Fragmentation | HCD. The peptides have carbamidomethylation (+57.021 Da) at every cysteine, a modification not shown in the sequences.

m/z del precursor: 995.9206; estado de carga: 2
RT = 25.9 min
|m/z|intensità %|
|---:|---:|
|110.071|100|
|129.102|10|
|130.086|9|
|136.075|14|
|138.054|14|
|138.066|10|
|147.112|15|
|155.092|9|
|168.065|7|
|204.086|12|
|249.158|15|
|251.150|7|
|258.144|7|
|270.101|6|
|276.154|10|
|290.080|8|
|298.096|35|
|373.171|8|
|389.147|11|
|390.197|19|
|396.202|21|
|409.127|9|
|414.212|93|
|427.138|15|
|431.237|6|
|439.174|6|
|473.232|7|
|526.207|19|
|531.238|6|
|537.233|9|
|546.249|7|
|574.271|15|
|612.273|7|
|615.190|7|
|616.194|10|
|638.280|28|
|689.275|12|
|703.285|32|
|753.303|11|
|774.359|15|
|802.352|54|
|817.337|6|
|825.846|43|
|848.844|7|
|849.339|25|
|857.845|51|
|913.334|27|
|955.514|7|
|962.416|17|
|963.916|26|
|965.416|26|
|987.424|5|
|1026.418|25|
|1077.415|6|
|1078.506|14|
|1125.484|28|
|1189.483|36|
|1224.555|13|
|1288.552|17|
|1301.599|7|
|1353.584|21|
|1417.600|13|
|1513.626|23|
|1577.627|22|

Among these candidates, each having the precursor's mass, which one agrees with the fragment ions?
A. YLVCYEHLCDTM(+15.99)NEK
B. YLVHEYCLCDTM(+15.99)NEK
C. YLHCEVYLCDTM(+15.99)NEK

The answer is C, YLHCEVYLCDTM(+15.99)NEK.

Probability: 0.99
Peaks accounted for:
110.071 → Imm-H
129.102 → y1-H2O
130.086 → y1-NH3
136.075 → Imm-Y
147.112 → y1
249.158 → a2
251.150 → int. LH
258.144 → y2-H2O
270.101 → int. HC-CO
276.154 → y2
290.080 → int. CE
298.096 → int. HC
373.171 → y3-NH3
389.147 → int. CEV
390.197 → y3
396.202 → b3-H2O
409.127 → int. HCE-H2O
414.212 → b3
427.138 → int. HCE
473.232 → y4-CH4SO
526.207 → int. HCEV
537.233 → y4
638.280 → y5
703.285 → b5
753.303 → y6
774.359 → a6
802.352 → b6
825.846 → y13-CH4SO++
848.844 → y13-H2O++
849.339 → b13-H2O++
857.845 → y13++
913.334 → y7
962.416 → y8-CH4SO
963.916 → precursor-CH4SO++
965.416 → b7
1026.418 → y8
1078.506 → b8
1125.484 → y9-CH4SO
1189.483 → y9
1224.555 → y10-CH4SO
1288.552 → y10
1417.600 → y11
1513.626 → y12-CH4SO
1577.627 → y12